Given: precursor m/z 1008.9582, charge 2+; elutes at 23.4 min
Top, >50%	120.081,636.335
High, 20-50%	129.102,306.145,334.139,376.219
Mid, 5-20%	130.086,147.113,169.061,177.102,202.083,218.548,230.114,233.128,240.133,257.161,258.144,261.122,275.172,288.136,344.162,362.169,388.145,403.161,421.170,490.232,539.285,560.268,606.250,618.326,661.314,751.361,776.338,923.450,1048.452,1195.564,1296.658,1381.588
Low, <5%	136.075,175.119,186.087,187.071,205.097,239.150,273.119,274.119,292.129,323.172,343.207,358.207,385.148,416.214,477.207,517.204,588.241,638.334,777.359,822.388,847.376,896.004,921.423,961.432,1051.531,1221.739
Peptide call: (ac)-SGFSNADTGSKTADPYTQK
Confidence: 99%
Monoisotopic mass: 2015.9072 Da
Share of listed intensity explained: 84%
Cleavages seen: 14 of 18
Source protein: Bli-3 protein (AA0117_g9998, A0A177D6B6)
Protein positions: 2-20
Precursor neutral mass: 2015.902 Da
Matched peaks: 120.08 Imm-F; 129.10 y1-18; 130.09 y1-17; 136.08 Imm-Y; 147.11 y1; 169.06 b2-18; 177.10 int(GF-28); 186.09 int(NA); 187.07 b2; 202.08 int(SN); 205.10 int(GF); 230.11 int(TQ); 233.13 int(PY-28); 257.16 y2-18; 258.14 y2-17; 261.12 int(PY); 273.12 int(SNA); 274.12 int(GFS-18); 275.17 y2; 292.13 int(GFS); 306.15 a3; 334.14 b3; 344.16 int(PYT-18); 358.21 y3-18; 362.17 int(PYT); 376.22 y3; 388.15 int(SNAD); 403.16 b4-18; 416.21 int(KTAD); 421.17 b4; 490.23 int(PYTQ); 517.20 b5-18; 539.29 y4; 588.24 b6-18; 606.25 b6; 618.33 y5-18; 636.34 y5; 751.36 y6; 822.39 y7; 923.45 y8; 1051.53 y9; 1296.66 y12; 1381.59 b14

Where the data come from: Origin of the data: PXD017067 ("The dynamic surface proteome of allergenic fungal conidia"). Live conidia washed in ammonium bicarbonate, shaved with trypsin for 5 min, filtered and dried; secreted proteins purified by C4 SPE and digested. Nano-RSLC C18 reversed-phase, Q Exactive Plus/HF, positive mode, Top10 DDA with HCD. Sample conditions: organism: Alternaria alternata; material: resting conidia. Digestion of the proteins employed trypsin.